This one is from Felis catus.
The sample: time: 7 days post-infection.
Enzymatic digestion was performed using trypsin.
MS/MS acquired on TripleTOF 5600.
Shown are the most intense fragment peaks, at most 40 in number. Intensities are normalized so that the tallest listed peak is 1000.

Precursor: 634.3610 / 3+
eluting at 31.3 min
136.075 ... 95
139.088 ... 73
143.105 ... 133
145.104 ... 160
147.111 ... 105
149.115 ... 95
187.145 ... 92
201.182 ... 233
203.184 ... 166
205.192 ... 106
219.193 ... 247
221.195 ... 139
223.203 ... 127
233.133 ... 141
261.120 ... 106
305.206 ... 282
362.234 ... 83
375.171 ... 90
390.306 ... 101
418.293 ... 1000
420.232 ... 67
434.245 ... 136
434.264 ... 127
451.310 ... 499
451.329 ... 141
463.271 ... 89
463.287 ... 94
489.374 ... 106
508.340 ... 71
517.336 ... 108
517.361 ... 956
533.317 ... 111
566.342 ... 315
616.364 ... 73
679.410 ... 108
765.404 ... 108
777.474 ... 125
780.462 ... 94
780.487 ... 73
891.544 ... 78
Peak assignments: {"y1": 451.310, "y2": 566.342, "y4": 780.462, "b1": 418.293, "b2": 517.361, "b4": 777.474, "int. PY": 261.120, "Y immonium": 136.075}
Top hit: [iTRAQ8plex]-IVPYNTETLDK[iTRAQ8plex] (almost certain)
Formula: C72[13C]14H141N19[15N]2O26; Mass error: -8.2 ppm; Explained intensity: 45%; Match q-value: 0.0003; Precursor neutral mass: 1900.061 Da